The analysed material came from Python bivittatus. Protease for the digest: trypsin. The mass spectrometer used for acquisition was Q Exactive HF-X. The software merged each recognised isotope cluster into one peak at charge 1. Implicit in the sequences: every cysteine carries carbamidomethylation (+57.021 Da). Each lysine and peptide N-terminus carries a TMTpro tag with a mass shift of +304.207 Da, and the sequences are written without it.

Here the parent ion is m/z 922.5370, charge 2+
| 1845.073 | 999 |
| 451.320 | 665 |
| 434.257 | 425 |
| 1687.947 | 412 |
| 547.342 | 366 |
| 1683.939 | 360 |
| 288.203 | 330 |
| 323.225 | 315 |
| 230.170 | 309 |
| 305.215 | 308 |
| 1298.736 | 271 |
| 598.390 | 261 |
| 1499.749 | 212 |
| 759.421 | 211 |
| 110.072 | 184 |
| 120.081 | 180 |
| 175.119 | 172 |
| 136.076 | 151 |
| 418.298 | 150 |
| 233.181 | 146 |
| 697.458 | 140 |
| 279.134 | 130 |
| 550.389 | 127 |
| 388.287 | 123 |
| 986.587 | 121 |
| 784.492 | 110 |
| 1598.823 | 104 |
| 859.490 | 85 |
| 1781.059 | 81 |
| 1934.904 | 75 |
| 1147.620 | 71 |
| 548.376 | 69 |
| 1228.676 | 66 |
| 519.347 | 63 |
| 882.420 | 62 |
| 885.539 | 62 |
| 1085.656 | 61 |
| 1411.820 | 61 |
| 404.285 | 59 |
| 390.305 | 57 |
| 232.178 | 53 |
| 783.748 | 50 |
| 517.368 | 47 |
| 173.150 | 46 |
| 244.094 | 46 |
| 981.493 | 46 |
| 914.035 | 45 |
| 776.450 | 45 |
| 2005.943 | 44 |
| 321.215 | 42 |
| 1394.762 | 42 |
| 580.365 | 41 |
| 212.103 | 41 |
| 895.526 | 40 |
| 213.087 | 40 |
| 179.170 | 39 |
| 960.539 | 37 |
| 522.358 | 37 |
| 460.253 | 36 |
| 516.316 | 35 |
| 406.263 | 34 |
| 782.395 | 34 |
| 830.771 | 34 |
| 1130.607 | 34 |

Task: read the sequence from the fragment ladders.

The precursor appears at m/z 922.5370 with charge 2+; its neutral mass is 1843.059 Da.

y fragments, read from the C-terminus, starting with one water and one proton (19.018):
y1 451.320: +432.302 = K(+304.21)
y2 598.390: +147.070 = F
y3 697.458: +99.068 = V
y4 784.492: +87.034 = S
y5 885.539: +101.047 = T
y6 986.587: +101.048 = T
y7 1085.656: +99.069 = V
Gap from the last y ion to MH+: 758.41 = a stretch that the mass alone does not identify

b ions, from the N-terminus, starting at a proton (1.007):
b1 434.257: +433.250 = E with the terminal +304.21
b2 547.342: +113.085 = L/I
b4 759.421: +212.079 = possibly D + P (order not shown)
b? 1147.620: +388.199 = a stretch that the mass alone does not identify
What is left from the last b ion to MH+ less water: 678.44 = a stretch that the mass alone does not identify

Together the steps give EL<212.079>VTTSVFK, with each open stretch written as its mass. Mass does not tell L from I, so L stands for either.

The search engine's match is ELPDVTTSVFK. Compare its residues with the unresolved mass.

PD accounts for the 212.079 gap (calc. 212.080).
Whole peptide: calculated 1843.059 Da, measured 1843.059.

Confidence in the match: 99%
Annotation: y(1) 451.320, b(1) 434.257, b(2) 547.342, tag ion 305.215, y(2) 598.390, b(4) 759.421, Imm-F 120.081, y(3) 697.458, y(6) 986.587, y(4) 784.492, b(8) 1147.620, b(9)-H2O 1228.676, a(2) 519.347, y(5) 885.539, y(7) 1085.656, a(1) 406.263